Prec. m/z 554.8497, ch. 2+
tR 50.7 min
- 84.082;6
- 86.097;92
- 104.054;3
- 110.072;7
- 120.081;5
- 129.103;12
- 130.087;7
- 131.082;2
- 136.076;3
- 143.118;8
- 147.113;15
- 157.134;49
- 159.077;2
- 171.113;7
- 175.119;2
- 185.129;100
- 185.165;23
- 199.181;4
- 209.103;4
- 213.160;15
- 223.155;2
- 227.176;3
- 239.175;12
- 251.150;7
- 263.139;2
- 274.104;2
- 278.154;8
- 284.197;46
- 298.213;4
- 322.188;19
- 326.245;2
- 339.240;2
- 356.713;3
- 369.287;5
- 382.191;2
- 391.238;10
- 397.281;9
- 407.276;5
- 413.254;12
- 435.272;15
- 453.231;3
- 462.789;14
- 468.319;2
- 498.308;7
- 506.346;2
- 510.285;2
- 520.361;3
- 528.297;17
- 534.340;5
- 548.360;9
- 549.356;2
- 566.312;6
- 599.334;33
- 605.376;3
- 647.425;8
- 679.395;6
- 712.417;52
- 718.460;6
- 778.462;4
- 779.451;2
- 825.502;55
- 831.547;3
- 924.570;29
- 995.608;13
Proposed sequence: LAVLLAHLMK
ID confidence: 0.99
Mass error: +0.9 ppm
Intensity explained: 90%
Cleavages seen: 9 of 9
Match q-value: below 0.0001
From protein: DUF29 family protein (GPY51_09595, A0A6L9JLR7)
Location: 52-61
Observed mass: 1107.685 Da
Residues the ladder does not order: none
Fragment matches: {"y1": 147.113, "y2": 278.154, "y3": 391.238, "y4": 528.297, "y5": 599.334, "y6": 712.417, "y6^2": 356.713, "y7": 825.502, "y7^2": 413.254, "y8": 924.570, "y8^2": 462.789, "y9": 995.608, "y9^2": 498.308, "b2": 185.129, "b3": 284.197, "b4": 397.281, "b7": 718.460, "b8": 831.547, "y1-H2O": 129.103, "y1-NH3": 130.087, "y4-H2O": 510.285, "b8-H2O^2": 407.276, "a2": 157.134, "a4": 369.287, "int AV-CO": 143.118, "int AV": 171.113, "int VL-CO": 185.165, "int LL-CO": 199.181, "int AH": 209.103, "int VL": 213.160, "int HL-CO": 223.155, "int LL": 227.176, "int HL": 251.150, "int LLA": 298.213, "int LAH": 322.188, "int VLL": 326.245, "int HLM": 382.191, "int LLAH": 435.272, "int AHLM": 453.231, "immonium K-NH3": 84.082, "immonium L/I": 86.097, "immonium M": 104.054, "immonium H": 110.072}

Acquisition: The sample was prepared from Photorhabdus laumondii. Proteins were proteolysed with trypsin. Acquired on Q Exactive.